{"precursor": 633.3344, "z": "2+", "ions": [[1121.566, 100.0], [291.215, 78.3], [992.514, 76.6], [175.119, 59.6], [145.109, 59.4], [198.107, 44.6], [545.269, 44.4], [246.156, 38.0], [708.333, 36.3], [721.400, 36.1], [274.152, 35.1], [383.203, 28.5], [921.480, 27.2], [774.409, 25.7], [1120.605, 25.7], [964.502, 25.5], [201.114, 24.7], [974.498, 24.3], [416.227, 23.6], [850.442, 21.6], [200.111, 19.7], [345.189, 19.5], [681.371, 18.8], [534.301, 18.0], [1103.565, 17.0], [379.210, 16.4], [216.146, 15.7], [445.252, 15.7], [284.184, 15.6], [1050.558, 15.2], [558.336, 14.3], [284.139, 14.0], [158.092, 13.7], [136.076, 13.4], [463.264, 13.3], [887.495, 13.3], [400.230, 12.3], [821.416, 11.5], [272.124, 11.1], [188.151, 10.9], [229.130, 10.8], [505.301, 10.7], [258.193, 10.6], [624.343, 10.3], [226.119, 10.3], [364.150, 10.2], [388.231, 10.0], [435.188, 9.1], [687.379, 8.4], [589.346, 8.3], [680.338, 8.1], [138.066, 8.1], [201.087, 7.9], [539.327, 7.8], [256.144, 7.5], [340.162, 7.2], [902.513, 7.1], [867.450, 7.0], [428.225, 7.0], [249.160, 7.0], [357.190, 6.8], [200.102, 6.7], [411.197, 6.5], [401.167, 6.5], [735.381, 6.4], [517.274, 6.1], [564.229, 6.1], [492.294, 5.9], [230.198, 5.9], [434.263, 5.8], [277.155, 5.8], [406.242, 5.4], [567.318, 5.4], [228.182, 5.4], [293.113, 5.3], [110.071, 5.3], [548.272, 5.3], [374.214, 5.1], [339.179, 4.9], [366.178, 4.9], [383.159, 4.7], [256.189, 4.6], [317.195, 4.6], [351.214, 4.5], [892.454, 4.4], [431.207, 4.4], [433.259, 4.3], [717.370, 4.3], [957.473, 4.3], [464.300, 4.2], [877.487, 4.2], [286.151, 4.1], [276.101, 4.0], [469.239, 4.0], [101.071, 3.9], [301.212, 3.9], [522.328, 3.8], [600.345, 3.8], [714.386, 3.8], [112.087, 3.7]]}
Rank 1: [+144.1021]-EAAEYIAQAR (confidence 99%)
Modifications: an iTRAQ 4-plex tag on the N-terminus | Error: +0.7 ppm | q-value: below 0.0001 | Protein match: Peroxisomal biogenesis factor 3 (Pex3, Q9QXY9) | Position in protein: 44-53 | Species: Mus musculus | Observed mass: 1264.654 Da
Explained peaks:
y1 +R	175.119
y2 +A	246.156
y3 +Q	374.214
y4 +A	445.252
y5 +I	558.336
y6 +Y	721.400
y7 +E	850.442
y8 +A	921.480
y9 +A	992.514
b1 +[+144.1021]-E	274.152
b2 +A	345.189
b3 +A	416.227
b4 +E	545.269
b5 +Y	708.333
b6 +I	821.416
b7 +A	892.454
y1-NH3	158.092
y2-NH3	229.130
y3-NH3	357.190
y4-NH3	428.225
y9-H2O	974.498
a2	317.195
a3	388.231
a4	517.274
a5	680.338
int AAE	272.124
int AEY	364.150
int AAEY	435.188
Q immonium	101.071
R-NH3 immonium	112.087
Y immonium	136.076
intact tag	145.109

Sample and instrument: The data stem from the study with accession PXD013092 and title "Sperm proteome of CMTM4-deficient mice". The sample comes from Mus musculus. Cmtm4 knockout mice made by CRISPR-Cas9 show male infertility. Sperm proteins from pooled knockout and wild-type mice were compared by iTRAQ-labelled quantitative proteomics. The enzyme used for digestion was trypsin. The data come from Q Exactive.